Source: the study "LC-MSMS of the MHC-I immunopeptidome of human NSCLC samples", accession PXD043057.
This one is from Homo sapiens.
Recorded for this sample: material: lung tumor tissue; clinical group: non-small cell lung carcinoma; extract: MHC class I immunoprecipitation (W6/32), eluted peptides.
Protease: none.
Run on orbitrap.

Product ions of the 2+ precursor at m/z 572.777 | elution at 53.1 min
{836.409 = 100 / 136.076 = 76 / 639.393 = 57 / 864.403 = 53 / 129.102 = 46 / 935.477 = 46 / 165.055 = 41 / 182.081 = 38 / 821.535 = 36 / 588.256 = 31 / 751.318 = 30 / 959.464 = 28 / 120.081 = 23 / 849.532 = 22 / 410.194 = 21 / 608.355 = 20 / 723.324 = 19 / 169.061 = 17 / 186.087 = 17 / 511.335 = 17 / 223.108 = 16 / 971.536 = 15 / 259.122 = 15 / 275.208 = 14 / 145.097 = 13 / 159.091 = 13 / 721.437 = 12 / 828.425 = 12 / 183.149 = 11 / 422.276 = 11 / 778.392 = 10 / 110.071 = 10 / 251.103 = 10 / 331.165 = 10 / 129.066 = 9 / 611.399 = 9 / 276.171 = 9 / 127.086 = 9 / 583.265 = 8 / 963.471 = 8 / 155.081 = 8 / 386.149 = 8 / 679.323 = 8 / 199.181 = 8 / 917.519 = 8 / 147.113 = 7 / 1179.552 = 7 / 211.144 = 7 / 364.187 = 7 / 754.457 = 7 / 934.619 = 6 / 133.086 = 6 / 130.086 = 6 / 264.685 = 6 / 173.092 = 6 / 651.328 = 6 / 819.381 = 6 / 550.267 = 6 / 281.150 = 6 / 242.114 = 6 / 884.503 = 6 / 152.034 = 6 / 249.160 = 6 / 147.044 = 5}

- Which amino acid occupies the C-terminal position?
  Tyrosine [Y].

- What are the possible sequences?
  GQMDRYLVY - near certain

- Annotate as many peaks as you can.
  136.08 (imm(Y)), 169.06 (b2-NH3), 182.08 (y1), 186.09 (b2), 281.15 (y2), 588.26 (b5), 723.32 (a6), 751.32 (b6), 828.43 (y6), 836.41 (a7), 864.40 (b7), 935.48 (a8), 959.46 (y7), 963.47 (b8)
Likely interfering peptide: ATSYLWFKK, 2+, precursor 572.31. Ions: 147.11 (y1), 173.09 (b2), 275.21 (y2), 422.28 (y3), 608.36 (y4), 721.44 (y5), 884.50 (y6), 971.54 (y7)